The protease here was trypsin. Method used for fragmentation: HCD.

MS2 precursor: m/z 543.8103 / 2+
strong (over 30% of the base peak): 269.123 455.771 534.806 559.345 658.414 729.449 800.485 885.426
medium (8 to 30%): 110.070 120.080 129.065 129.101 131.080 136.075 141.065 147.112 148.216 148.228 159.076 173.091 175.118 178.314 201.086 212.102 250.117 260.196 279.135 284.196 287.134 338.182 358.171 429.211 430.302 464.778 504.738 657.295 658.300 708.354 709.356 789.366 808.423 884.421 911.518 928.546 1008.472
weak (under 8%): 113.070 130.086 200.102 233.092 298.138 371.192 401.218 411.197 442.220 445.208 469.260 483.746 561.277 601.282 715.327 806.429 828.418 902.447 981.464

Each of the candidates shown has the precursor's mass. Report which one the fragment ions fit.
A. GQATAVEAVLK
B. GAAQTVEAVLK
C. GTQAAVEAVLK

Option C, GTQAAVEAVLK. The b and y ions that match come to 8 for A, 8 for B and 13 for C.

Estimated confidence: 0.99
Assigned peaks: 147.112 (y1), 260.196 (y2), 430.302 (y4), 559.345 (y5), 658.414 (y6), 729.449 (y7), 800.485 (y8), 928.546 (y9), 464.778 (y9++), 159.076 (b2), 287.134 (b3), 358.171 (b4), 429.211 (b5), 129.101 (y1-H2O), 130.086 (y1-NH3), 911.518 (y9-NH3), 455.771 (y9-H2O++), 141.065 (b2-H2O), 269.123 (b3-H2O), 411.197 (b5-H2O), 131.080 (a2), 534.806 (precursor-H2O++), 173.091 (EA-CO internal), 200.102 (QA internal), 201.086 (EA internal), 284.196 (AVL internal), 371.192 (AAVE internal)